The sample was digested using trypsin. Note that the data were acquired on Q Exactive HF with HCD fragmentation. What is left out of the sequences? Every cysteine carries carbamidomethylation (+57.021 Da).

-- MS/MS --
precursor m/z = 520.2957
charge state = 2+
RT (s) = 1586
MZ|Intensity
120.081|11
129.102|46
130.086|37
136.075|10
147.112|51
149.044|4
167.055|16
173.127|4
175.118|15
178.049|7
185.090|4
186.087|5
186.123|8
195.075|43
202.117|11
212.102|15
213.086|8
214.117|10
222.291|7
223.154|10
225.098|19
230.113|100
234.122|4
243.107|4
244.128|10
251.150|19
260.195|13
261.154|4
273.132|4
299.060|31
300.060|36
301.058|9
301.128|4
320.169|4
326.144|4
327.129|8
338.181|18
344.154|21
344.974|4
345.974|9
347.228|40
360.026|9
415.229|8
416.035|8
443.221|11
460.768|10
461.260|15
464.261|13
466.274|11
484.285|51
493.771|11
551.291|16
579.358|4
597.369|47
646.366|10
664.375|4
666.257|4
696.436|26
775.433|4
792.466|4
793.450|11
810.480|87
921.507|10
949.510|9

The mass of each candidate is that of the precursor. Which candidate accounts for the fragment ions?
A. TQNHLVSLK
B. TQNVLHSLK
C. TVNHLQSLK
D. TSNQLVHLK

B = TQNVLHSLK. Matched b and y ions: 7 for A, 10 for B, 3 for C and 2 for D.

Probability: 99%
Explained peaks: 129.102 = y1-H2O, 130.086 = y1-NH3, 147.112 = y1, 186.123 = internal NV-CO, 202.117 = a2, 212.102 = b2-H2O, 213.086 = b2-NH3, 214.117 = internal NV, 223.154 = internal LH-CO, 225.098 = internal HS, 230.113 = b2, 243.107 = internal QN, 251.150 = internal LH, 260.195 = y2, 326.144 = b3-H2O, 327.129 = b3-NH3, 338.181 = b6-H2O^2, 344.154 = b3, 347.228 = y3, 415.229 = a4, 443.221 = b4, 460.768 = y8-H2O^2, 461.260 = y8-NH3^2, 464.261 = internal NVLH, 466.274 = y4-H2O, 484.285 = y4, 579.358 = y5-H2O, 597.369 = y5, 696.436 = y6, 792.466 = y7-H2O, 793.450 = y7-NH3, 810.480 = y7, 921.507 = y8-NH3